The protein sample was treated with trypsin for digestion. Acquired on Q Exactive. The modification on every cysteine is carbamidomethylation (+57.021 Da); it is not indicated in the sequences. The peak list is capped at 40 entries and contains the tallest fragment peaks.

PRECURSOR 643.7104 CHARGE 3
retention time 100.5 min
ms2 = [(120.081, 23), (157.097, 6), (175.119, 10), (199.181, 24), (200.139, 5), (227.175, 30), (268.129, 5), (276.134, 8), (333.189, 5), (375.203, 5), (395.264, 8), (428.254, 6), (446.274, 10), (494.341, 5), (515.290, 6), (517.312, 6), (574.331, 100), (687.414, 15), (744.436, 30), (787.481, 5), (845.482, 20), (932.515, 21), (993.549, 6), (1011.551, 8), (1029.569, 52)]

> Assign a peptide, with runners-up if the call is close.
LLVFQSVLPSTGIGALSAR, 99%

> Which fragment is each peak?
imm F (120.081), y1 (175.119), a2 (199.181), b2 (227.175), int(FQ) (276.134), y3 (333.189), int(VFQ) (375.203), int(QSVL) (428.254), y4 (446.274), y11++ (515.290), y5 (517.312), y6 (574.331), y7 (687.414), y8 (744.436), b7 (787.481), y9 (845.482), y10 (932.515), y11-H2O (1011.551), y11 (1029.569)

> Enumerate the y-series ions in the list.
y1, y3, y4, y5, y6, y7, y8, y9, y10 and y11.

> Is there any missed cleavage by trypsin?
None.